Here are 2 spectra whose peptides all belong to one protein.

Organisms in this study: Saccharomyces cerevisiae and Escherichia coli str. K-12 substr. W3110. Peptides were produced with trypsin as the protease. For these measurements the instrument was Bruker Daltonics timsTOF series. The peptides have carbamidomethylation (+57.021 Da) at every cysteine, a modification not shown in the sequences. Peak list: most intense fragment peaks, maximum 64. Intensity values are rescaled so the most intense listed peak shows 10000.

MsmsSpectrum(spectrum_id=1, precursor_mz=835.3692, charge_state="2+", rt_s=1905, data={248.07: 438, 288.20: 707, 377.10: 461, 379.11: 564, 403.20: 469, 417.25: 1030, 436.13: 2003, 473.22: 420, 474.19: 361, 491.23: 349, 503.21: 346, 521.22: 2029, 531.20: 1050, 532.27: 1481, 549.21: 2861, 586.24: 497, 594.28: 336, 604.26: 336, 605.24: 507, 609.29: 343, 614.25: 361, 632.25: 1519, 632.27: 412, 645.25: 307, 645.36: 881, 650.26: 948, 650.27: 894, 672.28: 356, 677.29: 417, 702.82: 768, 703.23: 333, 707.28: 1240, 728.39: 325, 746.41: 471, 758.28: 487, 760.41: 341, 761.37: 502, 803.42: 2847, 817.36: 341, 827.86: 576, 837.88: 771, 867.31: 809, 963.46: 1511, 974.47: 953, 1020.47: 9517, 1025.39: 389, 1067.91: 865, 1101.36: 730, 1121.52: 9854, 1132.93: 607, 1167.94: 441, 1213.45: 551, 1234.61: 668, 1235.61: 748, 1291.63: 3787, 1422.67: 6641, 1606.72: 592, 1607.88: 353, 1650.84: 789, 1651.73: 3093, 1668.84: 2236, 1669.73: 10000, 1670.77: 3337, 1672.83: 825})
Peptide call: SCMGLTGCGTIDELR, probability 0.99
Peaks accounted for:
1669.73 prec
1121.52 y10
1020.47 y9
1422.67 y13
1291.63 y12
549.21 b5
803.42 y7
521.22 a5
436.13 b4
632.25 b6-H2O
963.46 y8
532.27 y4
707.28 b7
531.20 b5-H2O
417.25 y3
650.26 b6
645.36 y5
867.31 b8
702.82 y13-H2O^2
1235.61 y11 iso1
288.20 y2
1234.61 y11
379.11 b3
746.41 y6
248.07 b2
473.22 y8-H2O^2
1025.39 b10
609.29 y11-NH3^2
728.39 y6-H2O

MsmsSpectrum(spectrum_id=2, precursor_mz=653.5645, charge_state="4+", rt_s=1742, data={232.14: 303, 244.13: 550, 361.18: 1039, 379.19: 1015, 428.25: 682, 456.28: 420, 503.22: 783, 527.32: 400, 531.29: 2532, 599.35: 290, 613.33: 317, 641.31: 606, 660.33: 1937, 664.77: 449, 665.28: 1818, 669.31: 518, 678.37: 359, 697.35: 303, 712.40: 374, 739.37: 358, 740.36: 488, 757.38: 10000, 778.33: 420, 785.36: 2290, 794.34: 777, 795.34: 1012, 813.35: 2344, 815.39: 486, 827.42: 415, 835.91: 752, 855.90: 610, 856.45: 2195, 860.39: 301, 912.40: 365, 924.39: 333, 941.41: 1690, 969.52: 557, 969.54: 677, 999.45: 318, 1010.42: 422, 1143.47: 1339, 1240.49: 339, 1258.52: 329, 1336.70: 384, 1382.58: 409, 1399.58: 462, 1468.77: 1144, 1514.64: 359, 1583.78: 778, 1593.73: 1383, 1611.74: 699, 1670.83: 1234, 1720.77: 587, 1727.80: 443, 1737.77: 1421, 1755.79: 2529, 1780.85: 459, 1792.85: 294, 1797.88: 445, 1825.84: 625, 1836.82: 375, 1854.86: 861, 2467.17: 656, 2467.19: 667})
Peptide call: GSSDRYFQSDNAADKLVPEGIEGR, probability 0.99
Peaks accounted for:
757.38 y7
531.29 y5
1755.79 b16
813.35 b7
785.36 a7
856.45 y8
660.33 y6
941.41 b8
1737.77 b16-H2O
1143.47 b10
1670.83 y16
1468.77 y14
361.18 y3
379.19 y7^2
795.34 b7-H2O
1854.86 b17
503.22 b5
835.91 y16^2
428.25 internal-ADKL
969.54 y9
2467.19 y22
244.13 internal-DK
740.36 y7-NH3
1399.58 b13
664.77 b12^2
1727.80 a16
456.28 internal-DKLV
739.37 y7-H2O
1240.49 b11-NH3
232.14 y2

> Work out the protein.
Inosine-5'-monophosphate dehydrogenase (guaB, P0ADG8, Escherichia coli).

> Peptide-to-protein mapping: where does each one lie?
GSSDRYFQSDNAADKLVPEGIEGR (397-420), SCMGLTGCGTIDELR (440-454).

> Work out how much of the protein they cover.
Coverage by residue: 39 of 488 (8%).